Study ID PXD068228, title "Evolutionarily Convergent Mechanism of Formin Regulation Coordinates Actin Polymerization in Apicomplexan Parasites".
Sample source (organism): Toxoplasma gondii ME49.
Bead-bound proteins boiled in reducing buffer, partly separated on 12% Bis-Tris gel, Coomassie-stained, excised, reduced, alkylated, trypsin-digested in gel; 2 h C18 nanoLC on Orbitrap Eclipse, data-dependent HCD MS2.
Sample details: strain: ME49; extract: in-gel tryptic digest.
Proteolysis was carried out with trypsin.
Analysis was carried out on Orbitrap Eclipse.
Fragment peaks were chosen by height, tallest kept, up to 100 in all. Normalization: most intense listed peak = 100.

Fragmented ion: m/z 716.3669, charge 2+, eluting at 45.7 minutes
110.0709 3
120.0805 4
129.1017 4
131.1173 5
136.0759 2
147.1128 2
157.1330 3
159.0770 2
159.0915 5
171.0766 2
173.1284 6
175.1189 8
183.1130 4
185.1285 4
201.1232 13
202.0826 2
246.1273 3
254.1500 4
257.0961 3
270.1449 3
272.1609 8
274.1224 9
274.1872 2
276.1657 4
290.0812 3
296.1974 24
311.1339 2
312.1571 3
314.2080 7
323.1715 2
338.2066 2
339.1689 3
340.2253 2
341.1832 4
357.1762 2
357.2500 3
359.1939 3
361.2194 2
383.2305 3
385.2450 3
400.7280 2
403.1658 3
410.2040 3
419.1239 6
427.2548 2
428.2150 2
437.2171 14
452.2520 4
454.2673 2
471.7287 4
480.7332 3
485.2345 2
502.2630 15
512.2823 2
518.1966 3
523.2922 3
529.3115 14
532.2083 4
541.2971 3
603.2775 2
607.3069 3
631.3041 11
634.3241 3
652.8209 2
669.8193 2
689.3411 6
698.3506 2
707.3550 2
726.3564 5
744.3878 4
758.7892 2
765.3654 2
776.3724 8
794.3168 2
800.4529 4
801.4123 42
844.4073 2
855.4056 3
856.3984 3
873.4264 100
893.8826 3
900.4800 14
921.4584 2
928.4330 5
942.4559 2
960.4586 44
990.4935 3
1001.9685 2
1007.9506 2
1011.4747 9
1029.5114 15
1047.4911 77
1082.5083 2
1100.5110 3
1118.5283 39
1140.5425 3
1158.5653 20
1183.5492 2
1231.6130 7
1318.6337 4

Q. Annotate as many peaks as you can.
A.
mz,ion
175.1189,y1
274.1872,y2
361.2194,y3
529.3115,y5
689.3411,y6
776.3724,y7
873.4264,y8
437.2171,y8²⁺
960.4586,y9
480.7332,y9²⁺
1047.4911,y10
1118.5283,y11
1231.6130,y12
1318.6337,y13
201.1232,b2
314.2080,b3
385.2450,b4
512.2823,y5-NH3
856.3984,y8-NH3
428.2150,y8-H2O²⁺
942.4559,y9-H2O
471.7287,y9-H2O²⁺
1100.5110,y11-H2O
607.3069,y12-H2O²⁺
183.1130,b2-H2O
296.1974,b3-H2O
454.2673,b5-H2O
541.2971,b6-H2O
1140.5425,b12-H2O
173.1284,a2
357.2500,a4
157.1330,internal-LA-CO
159.0770,internal-AS
185.1285,internal-LA
254.1500,internal-SLA-H2O
272.1609,internal-SLA
359.1939,internal-SLAS

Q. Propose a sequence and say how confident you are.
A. LSLASSPSC[Carbamidomethyl]PASVR, 99%